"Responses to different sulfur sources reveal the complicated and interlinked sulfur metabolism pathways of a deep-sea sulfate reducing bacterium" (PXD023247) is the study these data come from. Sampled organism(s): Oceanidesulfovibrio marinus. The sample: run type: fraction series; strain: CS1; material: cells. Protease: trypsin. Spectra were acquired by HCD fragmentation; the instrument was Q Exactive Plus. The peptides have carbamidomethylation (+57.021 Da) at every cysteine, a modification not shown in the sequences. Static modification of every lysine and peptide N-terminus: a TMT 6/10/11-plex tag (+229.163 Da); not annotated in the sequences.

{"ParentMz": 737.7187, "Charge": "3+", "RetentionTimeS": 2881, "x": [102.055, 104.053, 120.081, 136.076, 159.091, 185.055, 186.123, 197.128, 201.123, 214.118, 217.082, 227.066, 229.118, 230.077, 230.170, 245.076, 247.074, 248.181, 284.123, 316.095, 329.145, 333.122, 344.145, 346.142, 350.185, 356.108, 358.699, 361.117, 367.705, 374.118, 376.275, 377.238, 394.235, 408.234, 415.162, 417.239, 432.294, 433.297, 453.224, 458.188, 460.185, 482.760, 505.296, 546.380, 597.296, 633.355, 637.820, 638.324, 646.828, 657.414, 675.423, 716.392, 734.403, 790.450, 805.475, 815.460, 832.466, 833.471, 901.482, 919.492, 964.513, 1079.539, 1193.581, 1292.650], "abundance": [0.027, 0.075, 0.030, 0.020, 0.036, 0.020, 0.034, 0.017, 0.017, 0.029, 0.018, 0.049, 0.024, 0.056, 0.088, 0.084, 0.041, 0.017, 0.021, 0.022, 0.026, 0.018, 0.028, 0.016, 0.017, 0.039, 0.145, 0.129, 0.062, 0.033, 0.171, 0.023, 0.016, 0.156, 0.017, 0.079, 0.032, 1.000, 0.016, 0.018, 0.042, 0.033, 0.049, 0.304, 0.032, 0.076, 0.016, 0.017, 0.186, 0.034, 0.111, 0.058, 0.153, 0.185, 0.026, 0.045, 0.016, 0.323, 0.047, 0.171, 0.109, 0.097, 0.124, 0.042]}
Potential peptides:
1. FQQTVMDNVEDELGK - 0.99
Calculated mass: 2210.1295 Da; Precursor error: +2.2 ppm; Matched intensity: 80%; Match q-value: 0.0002; Measured neutral mass: 2210.134 Da; Stretches of unproven order: none
Ion assignments: y1 (376.275) | y2 (433.297) | y3 (546.380) | y4 (675.423) | y5 (790.450) | y6 (919.492) | b1 (377.238) | b2 (505.296) | b3 (633.355) | b4 (734.403) | b5 (833.471) | b6 (964.513) | b7 (1079.539) | b8 (1193.581) | b9 (1292.650) | y4-H2O (657.414) | y6-H2O (901.482) | b4-H2O (716.392) | b5-H2O (815.460) | a5 (805.475) | internal-NV-CO (186.123) | internal-TV (201.123) | internal-NV (214.118) | internal-ED-CO (217.082) | internal-ED-H2O (227.066) | internal-VE (229.118) | internal-DN (230.077) | internal-ED (245.076) | internal-MD (247.074) | internal-DNV (329.145) | internal-VED (344.145) | internal-VMD (346.142) | internal-EDE-H2O (356.108) | internal-MDN (361.117) | internal-EDE (374.118) | internal-DNVE (458.188) | internal-VMDN (460.185) | immonium E (102.055) | immonium M (104.053) | immonium F (120.081) | whole tag (230.170)